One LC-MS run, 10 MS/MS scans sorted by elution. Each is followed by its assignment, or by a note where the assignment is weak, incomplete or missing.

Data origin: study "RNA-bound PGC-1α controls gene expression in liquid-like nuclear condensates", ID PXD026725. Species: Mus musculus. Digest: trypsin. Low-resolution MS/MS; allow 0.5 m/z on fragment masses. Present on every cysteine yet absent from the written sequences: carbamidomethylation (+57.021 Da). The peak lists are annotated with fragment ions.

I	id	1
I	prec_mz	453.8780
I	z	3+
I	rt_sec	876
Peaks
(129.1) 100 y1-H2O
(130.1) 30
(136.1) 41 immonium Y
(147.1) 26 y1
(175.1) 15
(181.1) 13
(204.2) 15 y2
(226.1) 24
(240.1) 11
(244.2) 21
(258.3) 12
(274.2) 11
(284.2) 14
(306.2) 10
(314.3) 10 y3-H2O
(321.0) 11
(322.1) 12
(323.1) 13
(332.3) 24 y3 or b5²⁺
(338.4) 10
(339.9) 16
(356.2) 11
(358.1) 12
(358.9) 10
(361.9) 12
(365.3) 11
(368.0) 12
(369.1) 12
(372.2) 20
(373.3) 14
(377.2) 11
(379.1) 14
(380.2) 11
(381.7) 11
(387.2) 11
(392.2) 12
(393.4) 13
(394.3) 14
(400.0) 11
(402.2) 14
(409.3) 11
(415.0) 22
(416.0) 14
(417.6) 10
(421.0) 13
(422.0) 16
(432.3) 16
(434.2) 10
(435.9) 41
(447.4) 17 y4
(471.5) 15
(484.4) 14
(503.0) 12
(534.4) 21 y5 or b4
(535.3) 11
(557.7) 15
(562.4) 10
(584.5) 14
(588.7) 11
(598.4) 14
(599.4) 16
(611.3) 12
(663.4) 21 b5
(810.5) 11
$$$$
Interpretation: TM(ox)REEYSDKGK
Estimated probability: 98%
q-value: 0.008

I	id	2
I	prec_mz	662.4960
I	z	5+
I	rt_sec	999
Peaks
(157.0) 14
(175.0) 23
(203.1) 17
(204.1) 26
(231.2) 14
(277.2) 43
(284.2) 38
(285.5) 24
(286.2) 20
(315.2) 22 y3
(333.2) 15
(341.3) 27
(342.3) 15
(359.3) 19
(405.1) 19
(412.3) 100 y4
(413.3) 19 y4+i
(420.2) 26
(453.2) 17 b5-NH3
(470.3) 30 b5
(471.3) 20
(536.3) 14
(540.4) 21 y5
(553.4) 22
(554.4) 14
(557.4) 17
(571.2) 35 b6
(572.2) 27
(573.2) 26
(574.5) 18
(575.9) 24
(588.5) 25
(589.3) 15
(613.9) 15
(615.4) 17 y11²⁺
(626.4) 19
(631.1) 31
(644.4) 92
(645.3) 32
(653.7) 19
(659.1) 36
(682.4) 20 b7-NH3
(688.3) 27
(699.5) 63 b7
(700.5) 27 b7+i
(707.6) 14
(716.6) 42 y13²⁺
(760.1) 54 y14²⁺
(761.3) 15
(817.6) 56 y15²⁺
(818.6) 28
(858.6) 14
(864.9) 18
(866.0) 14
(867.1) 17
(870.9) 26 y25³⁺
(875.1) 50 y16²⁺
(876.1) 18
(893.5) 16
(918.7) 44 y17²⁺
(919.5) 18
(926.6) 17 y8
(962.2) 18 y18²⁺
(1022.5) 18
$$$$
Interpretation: KAAAQTQPADSSDDSSDDSDSSSEEEKKPPAK
Estimated probability: 99%
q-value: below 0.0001

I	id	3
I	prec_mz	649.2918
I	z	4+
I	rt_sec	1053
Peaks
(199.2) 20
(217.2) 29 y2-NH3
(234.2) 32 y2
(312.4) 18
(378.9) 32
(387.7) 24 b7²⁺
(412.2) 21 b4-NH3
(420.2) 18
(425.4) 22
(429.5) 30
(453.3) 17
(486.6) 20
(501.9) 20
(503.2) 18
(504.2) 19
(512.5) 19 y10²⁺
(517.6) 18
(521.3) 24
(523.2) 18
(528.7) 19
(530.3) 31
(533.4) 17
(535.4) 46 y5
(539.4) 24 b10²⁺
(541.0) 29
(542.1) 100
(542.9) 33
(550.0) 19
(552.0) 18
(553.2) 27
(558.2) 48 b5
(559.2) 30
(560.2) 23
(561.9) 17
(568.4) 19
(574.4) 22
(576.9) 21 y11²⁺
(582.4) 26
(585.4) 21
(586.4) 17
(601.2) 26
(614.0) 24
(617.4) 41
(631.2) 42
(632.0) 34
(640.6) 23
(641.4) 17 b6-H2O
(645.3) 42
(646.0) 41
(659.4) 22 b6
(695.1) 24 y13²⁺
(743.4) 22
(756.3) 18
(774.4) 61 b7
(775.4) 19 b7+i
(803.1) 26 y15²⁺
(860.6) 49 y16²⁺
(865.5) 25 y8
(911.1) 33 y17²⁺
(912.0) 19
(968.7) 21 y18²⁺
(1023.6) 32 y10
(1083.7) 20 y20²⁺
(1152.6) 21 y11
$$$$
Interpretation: QRGSETDTDSEVHESASDKDSVSK
Estimated probability: 99%
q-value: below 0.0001

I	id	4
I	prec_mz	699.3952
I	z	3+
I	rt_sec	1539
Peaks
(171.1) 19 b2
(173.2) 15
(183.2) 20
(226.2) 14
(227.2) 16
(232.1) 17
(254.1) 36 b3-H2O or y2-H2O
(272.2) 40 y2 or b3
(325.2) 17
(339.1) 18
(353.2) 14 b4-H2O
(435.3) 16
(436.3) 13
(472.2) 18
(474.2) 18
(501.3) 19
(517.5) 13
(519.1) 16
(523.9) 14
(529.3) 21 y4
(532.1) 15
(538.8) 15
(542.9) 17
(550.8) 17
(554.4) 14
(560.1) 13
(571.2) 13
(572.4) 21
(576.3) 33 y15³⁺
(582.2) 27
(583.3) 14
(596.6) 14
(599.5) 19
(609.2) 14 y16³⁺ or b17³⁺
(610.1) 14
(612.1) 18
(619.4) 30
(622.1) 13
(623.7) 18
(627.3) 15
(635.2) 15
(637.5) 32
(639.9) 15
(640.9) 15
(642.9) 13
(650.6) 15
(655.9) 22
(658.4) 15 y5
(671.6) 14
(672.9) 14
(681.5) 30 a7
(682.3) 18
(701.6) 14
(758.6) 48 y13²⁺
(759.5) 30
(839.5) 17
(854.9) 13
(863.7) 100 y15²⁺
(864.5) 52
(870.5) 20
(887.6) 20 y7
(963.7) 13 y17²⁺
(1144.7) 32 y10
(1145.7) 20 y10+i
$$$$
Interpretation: VATVPIKDKGTVQTEEKPR
Estimated probability: 99%
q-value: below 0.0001

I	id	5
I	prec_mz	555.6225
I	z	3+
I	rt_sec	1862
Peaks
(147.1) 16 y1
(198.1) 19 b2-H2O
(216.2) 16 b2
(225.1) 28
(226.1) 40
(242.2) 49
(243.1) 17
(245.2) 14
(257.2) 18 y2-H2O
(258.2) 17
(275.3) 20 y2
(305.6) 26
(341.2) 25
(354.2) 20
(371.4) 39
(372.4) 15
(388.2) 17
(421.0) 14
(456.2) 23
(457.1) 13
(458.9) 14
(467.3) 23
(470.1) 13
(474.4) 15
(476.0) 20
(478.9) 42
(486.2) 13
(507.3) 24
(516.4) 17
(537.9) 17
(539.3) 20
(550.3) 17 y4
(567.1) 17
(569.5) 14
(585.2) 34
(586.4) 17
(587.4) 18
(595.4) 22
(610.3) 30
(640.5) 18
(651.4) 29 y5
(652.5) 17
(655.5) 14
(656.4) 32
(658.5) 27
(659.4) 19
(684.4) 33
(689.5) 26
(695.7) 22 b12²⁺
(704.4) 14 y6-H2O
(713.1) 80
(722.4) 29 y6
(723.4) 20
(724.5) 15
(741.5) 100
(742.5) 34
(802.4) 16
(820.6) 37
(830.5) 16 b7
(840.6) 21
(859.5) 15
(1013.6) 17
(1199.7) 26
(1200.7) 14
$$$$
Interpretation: SKQLEDELATM(ox)QKK
Estimated probability: 99%
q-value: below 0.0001

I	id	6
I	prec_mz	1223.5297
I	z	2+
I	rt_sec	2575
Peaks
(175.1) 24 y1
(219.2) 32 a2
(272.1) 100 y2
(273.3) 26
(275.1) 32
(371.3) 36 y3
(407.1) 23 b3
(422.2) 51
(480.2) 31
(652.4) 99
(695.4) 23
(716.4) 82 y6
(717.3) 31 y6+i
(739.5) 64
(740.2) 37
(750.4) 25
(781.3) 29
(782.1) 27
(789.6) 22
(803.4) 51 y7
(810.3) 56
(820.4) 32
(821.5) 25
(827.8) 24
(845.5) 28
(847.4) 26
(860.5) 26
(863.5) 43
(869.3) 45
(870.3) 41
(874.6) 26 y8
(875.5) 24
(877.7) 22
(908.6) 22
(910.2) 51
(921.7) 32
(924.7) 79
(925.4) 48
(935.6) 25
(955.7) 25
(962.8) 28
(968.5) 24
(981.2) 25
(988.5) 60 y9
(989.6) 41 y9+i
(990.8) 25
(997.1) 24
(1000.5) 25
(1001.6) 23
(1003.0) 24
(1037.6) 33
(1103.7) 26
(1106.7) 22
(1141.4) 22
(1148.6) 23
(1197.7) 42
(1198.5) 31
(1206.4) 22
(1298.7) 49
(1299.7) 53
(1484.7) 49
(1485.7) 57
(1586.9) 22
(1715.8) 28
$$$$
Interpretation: VFCNM(ox)ETGETCINASPM(ox)TVPR
Estimated probability: 90%
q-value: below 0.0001

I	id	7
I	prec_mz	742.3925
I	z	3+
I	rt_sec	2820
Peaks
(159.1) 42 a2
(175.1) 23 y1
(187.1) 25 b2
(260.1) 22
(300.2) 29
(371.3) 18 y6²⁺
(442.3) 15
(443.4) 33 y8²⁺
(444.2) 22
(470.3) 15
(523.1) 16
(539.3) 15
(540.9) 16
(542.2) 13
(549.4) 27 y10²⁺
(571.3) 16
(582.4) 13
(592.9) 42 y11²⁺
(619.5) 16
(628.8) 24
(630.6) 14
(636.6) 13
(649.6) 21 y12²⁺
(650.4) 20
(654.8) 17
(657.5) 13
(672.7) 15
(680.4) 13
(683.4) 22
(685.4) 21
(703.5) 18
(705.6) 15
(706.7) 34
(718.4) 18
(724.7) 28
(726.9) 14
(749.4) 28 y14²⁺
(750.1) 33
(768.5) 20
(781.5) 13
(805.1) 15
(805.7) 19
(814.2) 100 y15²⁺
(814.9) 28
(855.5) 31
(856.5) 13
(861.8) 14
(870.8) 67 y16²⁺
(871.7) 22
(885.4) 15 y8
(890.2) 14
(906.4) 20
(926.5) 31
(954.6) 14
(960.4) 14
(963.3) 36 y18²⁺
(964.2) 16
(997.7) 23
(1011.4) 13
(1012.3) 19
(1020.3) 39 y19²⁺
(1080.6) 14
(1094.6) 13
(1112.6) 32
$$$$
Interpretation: SVNGQIESLISPDGSRKNPAR
Estimated probability: 99%
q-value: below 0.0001

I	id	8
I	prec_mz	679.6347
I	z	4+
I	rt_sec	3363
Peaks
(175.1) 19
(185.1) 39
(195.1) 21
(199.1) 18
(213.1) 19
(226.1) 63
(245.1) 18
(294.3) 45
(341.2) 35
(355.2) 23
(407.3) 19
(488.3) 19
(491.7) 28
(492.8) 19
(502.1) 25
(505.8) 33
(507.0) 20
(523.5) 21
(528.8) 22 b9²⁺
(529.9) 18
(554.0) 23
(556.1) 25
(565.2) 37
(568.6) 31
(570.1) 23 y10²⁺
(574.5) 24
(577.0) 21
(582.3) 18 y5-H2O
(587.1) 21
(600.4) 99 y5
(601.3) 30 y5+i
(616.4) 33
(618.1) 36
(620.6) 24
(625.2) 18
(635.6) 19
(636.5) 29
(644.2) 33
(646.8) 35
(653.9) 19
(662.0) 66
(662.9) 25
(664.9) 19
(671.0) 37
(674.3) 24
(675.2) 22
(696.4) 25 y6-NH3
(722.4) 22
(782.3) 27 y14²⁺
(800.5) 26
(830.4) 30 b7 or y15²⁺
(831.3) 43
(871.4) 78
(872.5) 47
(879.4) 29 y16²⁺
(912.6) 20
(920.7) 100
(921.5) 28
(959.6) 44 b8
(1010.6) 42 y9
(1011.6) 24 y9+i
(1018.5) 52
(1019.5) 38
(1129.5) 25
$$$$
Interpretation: KLEKSEDEPPLTLPKPSLIPQEVK
Estimated probability: 90%
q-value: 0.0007

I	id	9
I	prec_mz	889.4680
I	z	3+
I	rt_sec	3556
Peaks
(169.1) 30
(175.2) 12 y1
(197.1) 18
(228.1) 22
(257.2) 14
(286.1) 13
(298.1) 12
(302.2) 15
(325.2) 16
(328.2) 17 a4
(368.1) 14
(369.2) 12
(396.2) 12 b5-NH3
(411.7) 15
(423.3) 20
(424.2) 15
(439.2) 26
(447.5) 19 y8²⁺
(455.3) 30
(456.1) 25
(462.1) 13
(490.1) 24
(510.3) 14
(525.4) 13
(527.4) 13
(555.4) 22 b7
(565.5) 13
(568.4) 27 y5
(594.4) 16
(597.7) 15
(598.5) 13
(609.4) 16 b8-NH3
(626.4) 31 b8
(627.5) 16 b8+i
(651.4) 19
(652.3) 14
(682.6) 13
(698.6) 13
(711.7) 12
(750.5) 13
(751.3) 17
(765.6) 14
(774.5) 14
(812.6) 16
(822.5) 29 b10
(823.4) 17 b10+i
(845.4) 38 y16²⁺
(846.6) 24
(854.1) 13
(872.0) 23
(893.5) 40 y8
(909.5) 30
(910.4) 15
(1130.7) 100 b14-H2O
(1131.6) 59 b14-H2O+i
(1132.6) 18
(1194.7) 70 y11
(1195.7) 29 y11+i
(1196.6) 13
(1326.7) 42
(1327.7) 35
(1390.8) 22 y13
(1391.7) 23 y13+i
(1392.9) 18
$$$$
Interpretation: AVQGGAAAPVVGAVQPVPGM(ox)PPMPQAPR
Estimated probability: 45%
Other candidates: AVQGGAAAPVVGAVQPVPGMPPM(ox)PQAPR [45%]
Positional isomers that this scan does not fully resolve.

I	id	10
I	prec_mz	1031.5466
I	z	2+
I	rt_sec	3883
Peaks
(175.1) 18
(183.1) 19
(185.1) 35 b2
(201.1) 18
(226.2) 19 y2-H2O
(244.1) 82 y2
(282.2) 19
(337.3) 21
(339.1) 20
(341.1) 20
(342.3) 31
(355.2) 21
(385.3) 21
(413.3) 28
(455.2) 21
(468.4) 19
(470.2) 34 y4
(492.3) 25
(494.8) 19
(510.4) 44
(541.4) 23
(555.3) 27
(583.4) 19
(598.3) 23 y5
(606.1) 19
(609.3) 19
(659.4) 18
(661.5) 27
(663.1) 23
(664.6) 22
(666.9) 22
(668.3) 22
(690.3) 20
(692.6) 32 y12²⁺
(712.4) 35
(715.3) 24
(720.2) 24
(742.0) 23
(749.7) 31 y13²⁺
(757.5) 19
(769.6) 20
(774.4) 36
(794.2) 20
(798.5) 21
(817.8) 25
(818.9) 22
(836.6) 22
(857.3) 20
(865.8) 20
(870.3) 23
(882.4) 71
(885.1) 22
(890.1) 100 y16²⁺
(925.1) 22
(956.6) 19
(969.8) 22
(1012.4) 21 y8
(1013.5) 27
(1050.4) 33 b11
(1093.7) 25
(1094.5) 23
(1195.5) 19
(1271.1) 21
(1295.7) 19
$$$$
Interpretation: LAVPPSLDVSADWLQPEPK
Estimated probability: 90%
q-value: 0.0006